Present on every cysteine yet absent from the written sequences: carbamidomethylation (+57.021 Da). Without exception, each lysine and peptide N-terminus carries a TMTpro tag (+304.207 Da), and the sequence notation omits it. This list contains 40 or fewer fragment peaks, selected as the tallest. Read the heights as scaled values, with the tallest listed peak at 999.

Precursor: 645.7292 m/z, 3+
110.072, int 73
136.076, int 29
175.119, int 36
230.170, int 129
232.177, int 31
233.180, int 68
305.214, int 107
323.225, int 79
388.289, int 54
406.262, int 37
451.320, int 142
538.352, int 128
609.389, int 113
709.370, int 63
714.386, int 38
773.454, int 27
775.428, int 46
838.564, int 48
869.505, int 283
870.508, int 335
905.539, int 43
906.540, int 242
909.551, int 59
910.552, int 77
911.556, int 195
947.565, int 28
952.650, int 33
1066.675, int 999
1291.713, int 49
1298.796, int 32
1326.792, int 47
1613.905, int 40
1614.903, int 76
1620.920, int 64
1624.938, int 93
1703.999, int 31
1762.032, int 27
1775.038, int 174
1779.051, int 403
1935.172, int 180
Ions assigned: 451.320 -> y1 +K; 538.352 -> y2 +S; 609.389 -> y3 +A; 869.505 -> y5 +PY; 406.262 -> b1 +T; 838.564 -> b2 +K; 1066.675 -> b4 +LD; 1326.792 -> b6 +PY; 1298.796 -> a6; 1935.172 -> prec; 136.076 -> imm Y; 305.214 -> tag ion
Peptide call: TKLDPYASK, firm, 99%
Modifications: only the fixed ones | Calculated mass: 1934.1658 Da | Mass error: -0.0 ppm | Explained intensity: 45% | Species: Python bivittatus

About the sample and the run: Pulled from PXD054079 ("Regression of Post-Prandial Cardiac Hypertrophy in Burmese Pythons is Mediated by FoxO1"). Sample from Python bivittatus. Experimental condition: material: heart ventricle tissue; mixed: pooled feeding timepoints (TMT multiplex). The peptides come from proteins digested with trypsin. Acquired on Q Exactive HF-X. The software merged each recognised isotope cluster into one peak at charge 1.